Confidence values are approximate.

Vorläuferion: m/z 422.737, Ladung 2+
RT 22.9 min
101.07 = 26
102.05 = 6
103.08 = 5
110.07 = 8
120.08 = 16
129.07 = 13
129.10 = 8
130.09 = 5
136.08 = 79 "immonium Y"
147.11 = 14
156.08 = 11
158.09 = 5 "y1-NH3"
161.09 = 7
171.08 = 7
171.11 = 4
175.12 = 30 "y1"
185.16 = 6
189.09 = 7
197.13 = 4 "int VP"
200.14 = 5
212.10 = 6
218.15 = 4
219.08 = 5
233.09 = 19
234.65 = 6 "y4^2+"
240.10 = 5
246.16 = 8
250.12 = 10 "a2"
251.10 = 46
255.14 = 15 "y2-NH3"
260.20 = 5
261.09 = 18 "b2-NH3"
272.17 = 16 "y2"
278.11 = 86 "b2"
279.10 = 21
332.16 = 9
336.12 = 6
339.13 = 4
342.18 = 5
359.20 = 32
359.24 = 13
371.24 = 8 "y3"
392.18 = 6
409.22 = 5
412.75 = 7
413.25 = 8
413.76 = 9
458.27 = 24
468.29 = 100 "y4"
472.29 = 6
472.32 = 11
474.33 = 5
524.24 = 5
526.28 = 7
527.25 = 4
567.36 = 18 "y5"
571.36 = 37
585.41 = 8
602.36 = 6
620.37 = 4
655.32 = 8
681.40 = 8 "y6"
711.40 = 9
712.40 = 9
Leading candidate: YNVPVPR (99%)
Chemical formula: C39H61N11O10; Calculated mass: 843.4603 Da; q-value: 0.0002

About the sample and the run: Protease for the digest: trypsin. Fragmentation: HCD; instrument: Orbitrap Fusion.